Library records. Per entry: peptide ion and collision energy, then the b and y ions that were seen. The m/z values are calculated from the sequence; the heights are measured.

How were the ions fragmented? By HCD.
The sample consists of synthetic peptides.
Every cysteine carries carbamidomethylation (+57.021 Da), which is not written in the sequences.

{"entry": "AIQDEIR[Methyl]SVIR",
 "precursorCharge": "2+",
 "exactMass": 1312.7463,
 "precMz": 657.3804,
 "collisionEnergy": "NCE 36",
 "ms2": [[175.119,999,"y1"],[185.128,210,"b2"],[288.203,50,"y2"],[313.187,50,"b3"],[379.256,569,"y6^2"],[443.777,979,"y7^2"],[474.303,380,"y4"],[501.291,50,"y8^2"],[565.320,50,"y9^2"],[621.862,110,"y10^2"],[1026.558,190,"b9"],[1139.642,370,"b10"]]}

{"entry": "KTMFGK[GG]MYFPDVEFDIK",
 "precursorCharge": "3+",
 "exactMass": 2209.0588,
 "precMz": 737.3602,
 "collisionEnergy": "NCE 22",
 "ms2": [[147.113,60,"y1"],[230.150,30,"b2"],[260.197,170,"y2"],[283.144,20,"b5^2"],[361.190,40,"b3"],[469.733,20,"b7^2"],[481.745,529,"y8^2"],[508.259,120,"b4"],[522.292,20,"y4"],[551.265,180,"b8^2"],[555.279,190,"y9^2"],[565.280,20,"b5"],[624.799,679,"b9^2"],[636.811,20,"y10^2"],[651.335,40,"y5"],[673.325,50,"b10^2"],[730.839,30,"b11^2"],[750.403,60,"y6"],[780.373,60,"b12^2"],[807.418,40,"b6"],[844.894,40,"b13^2"],[851.911,40,"y13^2"],[865.430,80,"y7"],[918.428,30,"b14^2"],[925.445,50,"y14^2"],[938.459,70,"b7"],[962.483,999,"y8"],[975.942,130,"b15^2"],[990.965,40,"y15^2"],[1032.484,50,"b16^2"],[1041.489,100,"y16^2"],[1101.522,130,"b8"],[1109.551,200,"y9"],[1248.590,230,"b9"],[1272.615,50,"y10"],[1403.655,20,"y11"]]}

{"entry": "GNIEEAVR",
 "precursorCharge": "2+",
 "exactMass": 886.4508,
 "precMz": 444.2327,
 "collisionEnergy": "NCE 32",
 "ms2": [[172.072,470,"b2"],[175.119,190,"y1"],[274.187,50,"y2"],[285.156,40,"b3"],[345.224,280,"y3"],[474.267,799,"y4"],[603.310,999,"y5"],[716.394,340,"y6"]]}

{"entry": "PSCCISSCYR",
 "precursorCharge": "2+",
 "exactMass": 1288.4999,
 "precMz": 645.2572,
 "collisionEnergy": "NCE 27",
 "ms2": [[175.119,60,"y1"],[185.092,200,"b2"],[338.182,50,"y2"],[345.123,140,"b3"],[473.199,30,"y7^2"],[498.213,80,"y3"],[505.153,190,"b4"],[553.215,320,"y8^2"],[585.245,240,"y4"],[596.731,90,"y9^2"],[618.237,130,"b5"],[672.277,999,"y5"],[705.269,40,"b6"],[785.361,420,"y6"],[945.392,519,"y7"],[1105.422,480,"y8"],[1115.396,10,"b9"],[1192.454,579,"y9"]]}

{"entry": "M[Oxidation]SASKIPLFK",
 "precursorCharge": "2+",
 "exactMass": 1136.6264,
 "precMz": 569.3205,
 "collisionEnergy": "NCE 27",
 "ms2": [[147.113,440,"y1"],[235.075,460,"b2"],[294.181,519,"y2"],[306.112,220,"b3"],[366.191,50,"b7^2"],[393.144,100,"b4"],[407.265,40,"y3"],[416.768,20,"y7^2"],[422.733,30,"b8^2"],[452.287,150,"y8^2"],[495.803,100,"y9^2"],[496.268,70,"b9^2"],[504.318,999,"y4"],[521.239,110,"b5"],[617.402,270,"y5"],[634.323,410,"b6"],[731.376,50,"b7"],[745.497,170,"y6"],[832.529,539,"y7"],[844.460,320,"b8"],[903.566,390,"y8"],[990.598,190,"y9"],[991.528,270,"b9"]]}

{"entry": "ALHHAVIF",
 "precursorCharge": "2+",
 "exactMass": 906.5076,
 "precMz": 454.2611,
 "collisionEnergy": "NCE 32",
 "ms2": [[166.086,490,"y1"],[185.128,20,"b2"],[230.127,10,"b4^2"],[265.645,100,"b5^2"],[279.170,190,"y2"],[315.180,190,"b6^2"],[322.187,240,"b3"],[371.722,20,"b7^2"],[459.246,290,"b4"],[530.283,999,"b5"],[629.352,979,"b6"],[723.394,20,"y6"],[742.436,70,"b7"]]}

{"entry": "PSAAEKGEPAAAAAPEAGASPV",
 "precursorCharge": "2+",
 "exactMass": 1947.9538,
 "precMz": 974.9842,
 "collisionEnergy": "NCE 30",
 "ms2": [[185.092,80,"b2"],[215.139,999,"y2"],[256.129,30,"b3"],[302.171,280,"y3"],[327.166,50,"b4"],[430.230,20,"y5"],[456.209,70,"b5"],[501.267,60,"y6"],[505.251,20,"b11^2"],[540.770,60,"b12^2"],[576.288,110,"b13^2"],[611.807,80,"b14^2"],[641.325,30,"b7"],[660.333,10,"b15^2"],[724.854,40,"b16^2"],[727.362,370,"y8"],[760.373,30,"b17^2"],[770.368,260,"b8"],[788.884,70,"b18^2"],[798.399,80,"y9"],[824.402,50,"b19^2"],[867.421,10,"b9"],[867.918,60,"b20^2"],[869.436,10,"y10"],[938.458,60,"b10"],[940.473,20,"y11"],[1009.495,90,"b11"],[1011.511,10,"y12"],[1080.532,100,"b12"],[1082.548,10,"y13"],[1151.569,160,"b13"],[1179.600,30,"y14"],[1222.606,500,"b14"],[1448.702,40,"b16"],[1519.739,30,"b17"],[1576.760,10,"b18"],[1647.797,40,"b19"],[1734.829,60,"b20"]]}

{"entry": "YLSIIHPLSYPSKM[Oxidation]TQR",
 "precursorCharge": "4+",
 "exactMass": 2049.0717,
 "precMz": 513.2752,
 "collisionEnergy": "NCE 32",
 "ms2": [[175.119,110,"y1"],[276.134,60,"y4^2"],[277.155,180,"b2"],[303.178,10,"y2"],[340.181,40,"y5^2"],[364.187,20,"b3"],[383.697,10,"y6^2"],[404.225,70,"y3"],[432.224,290,"y7^2"],[441.896,90,"y11^3"],[487.582,220,"y12^3"],[512.795,60,"b9^2"],[513.755,310,"y8^2"],[525.277,120,"y13^3"],[551.261,130,"y4"],[557.271,110,"y9^2"],[562.971,50,"y14^3"],[591.982,639,"y15^3"],[613.814,70,"y10^2"],[629.677,120,"y16^3"],[642.853,10,"b11^2"],[662.340,999,"y11^2"],[679.356,60,"y5"],[730.869,260,"y12^2"],[766.388,80,"y6"],[787.411,140,"y13^2"],[824.466,10,"b7"],[843.953,20,"y14^2"],[863.440,210,"y7"],[887.469,20,"y15^2"],[1024.583,20,"b9"],[1113.536,40,"y9"],[1323.673,40,"y11"]]}

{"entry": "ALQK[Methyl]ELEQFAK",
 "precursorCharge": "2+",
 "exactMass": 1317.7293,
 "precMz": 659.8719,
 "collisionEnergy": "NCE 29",
 "ms2": [[147.113,629,"y1"],[185.128,180,"b2"],[218.150,649,"y2"],[313.187,120,"b3"],[365.218,420,"y3"],[413.737,110,"b7^2"],[477.766,500,"b8^2"],[493.277,300,"y4"],[503.782,150,"y8^2"],[551.301,220,"b9^2"],[567.811,490,"y9^2"],[584.340,250,"b5"],[622.320,110,"y5"],[624.353,260,"y10^2"],[697.424,280,"b6"],[735.404,140,"y6"],[826.467,689,"b7"],[864.446,370,"y7"],[954.525,999,"b8"],[1006.557,280,"y8"],[1101.594,450,"b9"],[1134.615,120,"y9"],[1172.631,430,"b10"]]}

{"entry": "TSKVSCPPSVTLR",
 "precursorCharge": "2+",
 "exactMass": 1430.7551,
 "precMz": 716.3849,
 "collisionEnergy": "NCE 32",
 "ms2": [[175.119,120,"y1"],[189.087,30,"b2"],[288.203,20,"y2"],[317.182,170,"b3"],[385.232,20,"y7^2"],[389.251,40,"y3"],[416.250,350,"b4"],[488.319,10,"y4"],[503.282,70,"b5"],[575.351,10,"y5"],[622.345,180,"y11^2"],[663.313,110,"b6"],[665.861,50,"y12^2"],[672.404,100,"y6"],[760.366,20,"b7"],[769.457,909,"y7"],[929.487,300,"y8"],[1016.519,999,"y9"],[1115.588,430,"y10"],[1243.683,20,"y11"]]}

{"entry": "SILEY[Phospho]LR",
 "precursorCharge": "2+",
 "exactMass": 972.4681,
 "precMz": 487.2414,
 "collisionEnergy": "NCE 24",
 "ms2": [[175.119,10,"y1"],[201.123,350,"b2"],[288.203,20,"y2"],[314.207,50,"b3"],[387.183,440,"y5^2"],[443.725,20,"y6^2"],[531.233,120,"y3"],[660.275,310,"y4"],[773.359,999,"y5"]]}

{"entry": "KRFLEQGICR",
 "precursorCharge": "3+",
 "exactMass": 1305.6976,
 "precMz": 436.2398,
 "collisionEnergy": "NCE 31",
 "ms2": [[175.119,150,"y1"],[335.150,490,"y2"],[337.703,60,"b5^2"],[432.272,70,"b3"],[448.234,180,"y3"],[505.255,999,"y4"],[545.356,80,"b4"],[633.314,320,"y5"],[674.398,230,"b5"],[859.478,70,"b7"]]}

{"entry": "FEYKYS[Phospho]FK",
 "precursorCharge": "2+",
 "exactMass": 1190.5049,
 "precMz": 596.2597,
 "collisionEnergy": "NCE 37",
 "ms2": [[147.113,500,"y1"],[277.118,999,"b2"],[294.181,210,"y2"],[440.182,40,"b3"],[461.180,40,"y3"],[624.243,30,"y4"],[731.340,30,"b5"],[752.338,60,"y5"],[915.401,60,"y6"]]}